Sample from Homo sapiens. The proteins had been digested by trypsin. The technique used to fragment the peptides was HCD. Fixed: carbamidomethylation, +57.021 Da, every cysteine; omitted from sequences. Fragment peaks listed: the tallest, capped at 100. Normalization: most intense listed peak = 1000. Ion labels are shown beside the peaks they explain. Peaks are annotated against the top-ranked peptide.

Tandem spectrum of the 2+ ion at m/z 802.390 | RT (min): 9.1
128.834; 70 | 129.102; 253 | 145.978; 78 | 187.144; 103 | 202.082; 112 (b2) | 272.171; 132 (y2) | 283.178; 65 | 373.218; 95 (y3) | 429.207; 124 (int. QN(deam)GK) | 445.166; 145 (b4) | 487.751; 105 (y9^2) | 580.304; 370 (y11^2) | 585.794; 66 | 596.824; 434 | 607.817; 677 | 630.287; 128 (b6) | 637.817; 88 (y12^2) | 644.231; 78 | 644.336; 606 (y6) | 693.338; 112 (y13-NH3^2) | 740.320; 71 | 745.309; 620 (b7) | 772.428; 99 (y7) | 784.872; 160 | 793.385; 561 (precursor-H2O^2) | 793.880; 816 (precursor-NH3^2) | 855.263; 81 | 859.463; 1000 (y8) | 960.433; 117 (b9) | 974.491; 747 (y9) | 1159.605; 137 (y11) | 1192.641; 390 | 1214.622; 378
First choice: SNQN(deam)GKDSKPSSTPR [0.99]
Modified residues: deamidation on N4 | Theoretical neutral mass: 1602.7598 Da | Protein: Nucleophosmin (NPM1, P06748) | Organism: Homo sapiens | Measured neutral mass: 1602.765 Da